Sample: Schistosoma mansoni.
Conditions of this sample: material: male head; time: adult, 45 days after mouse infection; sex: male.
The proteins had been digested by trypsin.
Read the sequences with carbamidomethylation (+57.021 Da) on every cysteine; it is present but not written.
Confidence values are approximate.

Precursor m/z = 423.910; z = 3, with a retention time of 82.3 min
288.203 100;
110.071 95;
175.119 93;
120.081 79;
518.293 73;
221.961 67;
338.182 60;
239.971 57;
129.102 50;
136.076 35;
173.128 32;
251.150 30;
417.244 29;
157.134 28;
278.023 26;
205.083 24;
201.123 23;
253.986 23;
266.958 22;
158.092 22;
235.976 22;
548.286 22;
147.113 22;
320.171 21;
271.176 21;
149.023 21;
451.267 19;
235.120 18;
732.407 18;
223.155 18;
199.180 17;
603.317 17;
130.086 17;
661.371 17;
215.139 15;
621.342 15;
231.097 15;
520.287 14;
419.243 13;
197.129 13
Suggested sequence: SLHLSTLTEIR
Conf.: 0.99
PTMs: none | Elemental formula: C55H96N16O18 | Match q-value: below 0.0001 | Neutral mass: 1268.708 Da | Stretches of unproven order: S1-L2, S5-L7
Peak labels: 110.071 is H immonium, 158.092 is y1-NH3, 173.128 is a2, 175.119 is y1, 197.129 is int TL-H2O, 201.123 is b2, 215.139 is int TL, 223.155 is int LH-CO, 231.097 is int TE, 251.150 is int LH, 271.176 is y2-NH3, 288.203 is y2, 338.182 is b3, 417.244 is y3, 451.267 is b4, 518.293 is y4, 520.287 is b5-H2O